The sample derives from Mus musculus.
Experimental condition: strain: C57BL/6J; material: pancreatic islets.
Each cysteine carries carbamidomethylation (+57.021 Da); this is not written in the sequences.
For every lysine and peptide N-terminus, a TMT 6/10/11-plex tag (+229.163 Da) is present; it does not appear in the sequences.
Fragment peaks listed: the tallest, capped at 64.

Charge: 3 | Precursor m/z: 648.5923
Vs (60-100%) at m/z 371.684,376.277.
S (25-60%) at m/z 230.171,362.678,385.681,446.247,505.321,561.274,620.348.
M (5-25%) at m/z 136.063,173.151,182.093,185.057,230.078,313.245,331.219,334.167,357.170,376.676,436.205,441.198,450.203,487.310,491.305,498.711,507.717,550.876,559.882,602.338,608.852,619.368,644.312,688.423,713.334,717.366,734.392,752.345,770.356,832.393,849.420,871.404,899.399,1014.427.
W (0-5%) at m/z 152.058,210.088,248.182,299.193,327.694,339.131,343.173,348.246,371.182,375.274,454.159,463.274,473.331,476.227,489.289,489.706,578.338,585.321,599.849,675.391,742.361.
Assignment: TDDT[Phospho]S[Phospho]GEDNDEK [99%]
Chemical formula: C65[13C]8H118N16[15N]2O39P2
Theoretical neutral mass: 1942.7488 Da
Intensity explained: 44%
Bond coverage: 8 of 11
Taxon: Mus musculus
Order not fixed by the main ion series: T4-E7
Ions assigned: y1 376.277, cleaved tag 230.171, y2 505.321, b3 561.274, y3 620.348, b2 446.247, y2-H2O 487.310, b4-H3PO4 644.312, y4 734.392, y5-NH3 832.393, y5 849.420, y4-NH3 717.366, y3-H2O 602.338, b1 331.219